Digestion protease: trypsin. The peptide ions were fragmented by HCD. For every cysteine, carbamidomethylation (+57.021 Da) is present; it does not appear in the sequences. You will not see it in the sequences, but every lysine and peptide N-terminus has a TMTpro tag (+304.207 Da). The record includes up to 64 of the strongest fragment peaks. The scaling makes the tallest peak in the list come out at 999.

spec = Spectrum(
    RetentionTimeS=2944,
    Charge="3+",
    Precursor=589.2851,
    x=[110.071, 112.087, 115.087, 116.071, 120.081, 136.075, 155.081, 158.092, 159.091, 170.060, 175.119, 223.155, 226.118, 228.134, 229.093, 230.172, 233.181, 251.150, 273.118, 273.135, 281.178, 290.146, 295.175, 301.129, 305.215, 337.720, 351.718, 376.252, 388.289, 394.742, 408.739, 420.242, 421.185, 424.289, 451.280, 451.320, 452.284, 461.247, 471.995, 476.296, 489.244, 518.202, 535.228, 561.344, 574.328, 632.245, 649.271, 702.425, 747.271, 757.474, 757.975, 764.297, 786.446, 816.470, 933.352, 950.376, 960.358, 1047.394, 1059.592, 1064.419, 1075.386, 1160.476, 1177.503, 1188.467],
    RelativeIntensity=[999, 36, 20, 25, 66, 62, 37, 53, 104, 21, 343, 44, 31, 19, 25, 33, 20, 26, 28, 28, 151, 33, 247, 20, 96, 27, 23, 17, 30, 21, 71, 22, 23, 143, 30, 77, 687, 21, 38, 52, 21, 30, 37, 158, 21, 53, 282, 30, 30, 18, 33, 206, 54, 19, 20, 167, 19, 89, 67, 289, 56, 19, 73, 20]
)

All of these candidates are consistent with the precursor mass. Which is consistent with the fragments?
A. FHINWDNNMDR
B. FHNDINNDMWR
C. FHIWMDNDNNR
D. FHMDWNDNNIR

It is A, FHINWDNNMDR.

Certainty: 99%
Labelled peaks: y1 (175.119), y2 (290.146), y3 (421.185), y4 (535.228), y5 (649.271), y6 (764.297), y7 (950.376), y8 (1064.419), y9 (1177.503), b1 (452.284), b2++ (295.175), b3 (702.425), b3++ (351.718), b4 (816.470), b4++ (408.739), y1-NH3 (158.092), y2-NH3 (273.118), y4-NH3 (518.202), y5-NH3 (632.245), y6-NH3 (747.271), y7-NH3 (933.352), y8-NH3 (1047.394), y9-NH3 (1160.476), a1 (424.289), a2 (561.344), int HI-CO (223.155), int IN (228.134), int NN (229.093), int HI (251.150), int NW-CO (273.135), int NW (301.129), immonium H (110.071), immonium R-NH3 (112.087), immonium F (120.081), immonium W (159.091), cleaved tag (305.215)